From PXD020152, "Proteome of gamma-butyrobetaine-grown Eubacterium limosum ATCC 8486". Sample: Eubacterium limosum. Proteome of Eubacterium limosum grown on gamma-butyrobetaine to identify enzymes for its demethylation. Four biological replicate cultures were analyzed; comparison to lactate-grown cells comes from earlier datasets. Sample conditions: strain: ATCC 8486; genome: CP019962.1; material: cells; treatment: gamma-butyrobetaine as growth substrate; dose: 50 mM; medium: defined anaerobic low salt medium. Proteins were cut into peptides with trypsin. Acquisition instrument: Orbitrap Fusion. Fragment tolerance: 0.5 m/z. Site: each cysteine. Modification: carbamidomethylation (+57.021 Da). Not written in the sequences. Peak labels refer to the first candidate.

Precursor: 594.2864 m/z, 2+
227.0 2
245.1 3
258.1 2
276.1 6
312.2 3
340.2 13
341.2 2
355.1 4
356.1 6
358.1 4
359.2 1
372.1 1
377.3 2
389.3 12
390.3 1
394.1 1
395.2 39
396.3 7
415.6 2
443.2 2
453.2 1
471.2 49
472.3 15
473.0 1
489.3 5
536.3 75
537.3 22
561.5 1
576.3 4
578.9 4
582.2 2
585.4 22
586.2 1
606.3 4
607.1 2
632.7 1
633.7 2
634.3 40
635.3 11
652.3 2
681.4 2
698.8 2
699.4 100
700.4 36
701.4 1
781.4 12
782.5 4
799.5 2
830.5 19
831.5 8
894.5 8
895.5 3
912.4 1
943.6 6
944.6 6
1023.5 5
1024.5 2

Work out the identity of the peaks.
{"276.1": "y2 +EK", "389.3": "y3 +I", "536.3": "y4 +F", "699.4": "y5 +Y", "830.5": "y6 +M", "943.6": "y7 +L", "245.1": "b2 +ED", "358.1": "b3 +L", "489.3": "b4 +M", "652.3": "b5 +Y", "258.1": "y2-H2O", "227.0": "b2-H2O", "340.2": "b3-H2O", "471.2": "b4-H2O", "634.3": "b5-H2O", "781.4": "b6-H2O", "894.5": "b7-H2O", "1023.5": "b8-H2O", "585.4": "parent-H2O^2", "359.2": "b3+i", "390.3": "y3+i", "472.3": "b4-H2O+i", "537.3": "y4+i", "635.3": "b5-H2O+i", "700.4": "y5+i", "782.5": "b6-H2O+i", "831.5": "y6+i", "895.5": "b7-H2O+i", "1024.5": "b8-H2O+i"}

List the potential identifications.
EDLMYFIEK
Confidence in the match: almost certain, 99%

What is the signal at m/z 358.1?
It is b3 at m/z 358.1: the first 3 residues (EDL), charge 1+.

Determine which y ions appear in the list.
y2, y3, y4, y5, y6 and y7.